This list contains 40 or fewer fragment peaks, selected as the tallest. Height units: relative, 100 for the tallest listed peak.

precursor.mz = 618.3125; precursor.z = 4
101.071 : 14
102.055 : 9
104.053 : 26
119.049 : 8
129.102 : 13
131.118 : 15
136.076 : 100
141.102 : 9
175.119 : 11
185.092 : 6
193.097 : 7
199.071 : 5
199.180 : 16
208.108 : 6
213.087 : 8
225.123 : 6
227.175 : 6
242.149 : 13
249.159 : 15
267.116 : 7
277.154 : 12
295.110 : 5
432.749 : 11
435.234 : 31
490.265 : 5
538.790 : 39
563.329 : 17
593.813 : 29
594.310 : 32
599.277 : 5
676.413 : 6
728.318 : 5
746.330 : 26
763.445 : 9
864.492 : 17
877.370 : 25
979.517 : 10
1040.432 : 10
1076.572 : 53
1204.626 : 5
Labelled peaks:
175.12: y1
435.23: y3
563.33: y4
676.41: y5
763.45: y6
864.49: y7
432.75: y7^2+
979.52: y8
490.27: y8^2+
1076.57: y9
538.79: y9^2+
1204.63: y10
746.33: b7
877.37: b8
1040.43: b9
593.81: y10-18^2+
594.31: y10-17^2+
599.28: b6-18
728.32: b7-18
185.09: int. PD-28
199.18: int. LI-28
213.09: int. PD
227.18: int. LI
242.15: int. IQ
249.16: int. YL-28
267.12: int. MY-28
277.15: int. YL
295.11: int. MY
101.07: Imm-Q
102.06: Imm-E
104.05: Imm-M
136.08: Imm-Y
Plausible peptides:
#1 KGGE[Carbamidomethyl]TSEMYLIQPDTSIKPYR | 0.35
#2 [Carbamidomethyl]-KGGETSEMYLIQPDTSIKPYR | 0.25
#3 KGGETSE[Carbamidomethyl]MYLIQPDTSIKPYR | 0.05
Localization is not certain.
Precursor neutral mass: 2469.221 Da

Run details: Source organism: Mus musculus. The sample: strain: CD1; material: plasma; extract: heparin-bound fraction; health: normal pancreas. The digest was prepared with trypsin. Measured on Q Exactive.